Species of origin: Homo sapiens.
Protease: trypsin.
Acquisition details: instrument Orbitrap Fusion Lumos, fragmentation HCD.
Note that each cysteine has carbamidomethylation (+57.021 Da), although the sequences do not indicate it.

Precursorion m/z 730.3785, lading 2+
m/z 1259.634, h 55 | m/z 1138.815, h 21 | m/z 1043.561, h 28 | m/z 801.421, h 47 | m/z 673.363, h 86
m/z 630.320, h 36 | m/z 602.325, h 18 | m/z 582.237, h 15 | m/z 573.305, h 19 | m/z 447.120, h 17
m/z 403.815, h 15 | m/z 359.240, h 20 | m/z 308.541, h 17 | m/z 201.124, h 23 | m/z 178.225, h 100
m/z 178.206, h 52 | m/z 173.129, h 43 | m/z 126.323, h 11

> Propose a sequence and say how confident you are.
TVDTK(gg)QAQDLAR
Reliability: 99%

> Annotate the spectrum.
a2 at 173.129; b2 at 201.124; y3 at 359.240; y5 at 602.325; y10²⁺ at 630.320; y6 at 673.363; y7 at 801.421; y8 at 1043.561; y10 at 1259.634

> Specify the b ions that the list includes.
b2.

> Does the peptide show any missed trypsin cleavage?
No site was missed.

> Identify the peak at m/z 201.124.
m/z 201.124 corresponds to b2, i.e. the first 2 residues (TV), charge 1+.